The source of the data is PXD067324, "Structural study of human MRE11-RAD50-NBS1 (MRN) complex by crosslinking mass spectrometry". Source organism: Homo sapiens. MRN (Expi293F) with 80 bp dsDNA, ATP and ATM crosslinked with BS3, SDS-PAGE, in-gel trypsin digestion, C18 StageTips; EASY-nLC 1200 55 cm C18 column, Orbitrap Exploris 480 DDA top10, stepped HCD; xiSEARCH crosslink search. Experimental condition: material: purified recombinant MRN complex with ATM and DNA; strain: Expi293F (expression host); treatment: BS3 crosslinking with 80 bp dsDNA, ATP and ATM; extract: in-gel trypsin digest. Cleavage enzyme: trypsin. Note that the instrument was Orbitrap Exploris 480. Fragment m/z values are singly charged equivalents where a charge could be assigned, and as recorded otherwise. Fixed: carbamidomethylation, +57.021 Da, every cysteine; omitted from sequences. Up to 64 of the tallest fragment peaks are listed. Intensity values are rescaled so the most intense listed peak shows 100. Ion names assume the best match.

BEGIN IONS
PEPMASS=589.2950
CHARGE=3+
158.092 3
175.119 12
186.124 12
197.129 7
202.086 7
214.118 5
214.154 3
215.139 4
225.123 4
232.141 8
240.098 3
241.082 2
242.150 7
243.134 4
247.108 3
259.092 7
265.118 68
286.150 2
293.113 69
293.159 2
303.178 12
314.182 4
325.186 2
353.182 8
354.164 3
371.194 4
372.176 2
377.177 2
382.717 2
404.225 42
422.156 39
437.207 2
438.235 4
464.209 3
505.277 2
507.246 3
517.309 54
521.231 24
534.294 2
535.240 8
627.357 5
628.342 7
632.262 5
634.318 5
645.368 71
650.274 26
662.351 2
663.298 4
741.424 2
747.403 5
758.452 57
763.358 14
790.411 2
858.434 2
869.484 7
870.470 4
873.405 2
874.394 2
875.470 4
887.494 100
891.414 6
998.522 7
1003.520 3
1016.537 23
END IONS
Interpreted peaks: 175.119 is y1 +R | 377.177 is y3 +SD | 464.209 is y4 +S | 521.231 is y5 +G | 650.274 is y6 +E | 763.358 is y7 +L | 891.414 is y8 +Q | 214.118 is b2 +NV | 505.277 is b4 +KY | 634.318 is b5 +E | 747.403 is b6 +L | 875.470 is b7 +Q | 438.235 is b7^2+ | 1003.520 is b8 +Q | 158.092 is y1-NH3 | 632.262 is y6-H2O | 873.405 is y8-H2O | 874.394 is y8-NH3 | 437.207 is y8-H2O^2+ | 325.186 is b3-NH3 | 858.434 is b7-NH3 | 186.124 is a2
Sequence: NVKYELQQLEGSSDR [99%]
Mass error: -0.6 ppm
Matched intensity: 18%
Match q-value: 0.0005
Neutral mass: 1764.863 Da
Stretches of unproven order: N1-V2, K3-Y4, S13-D14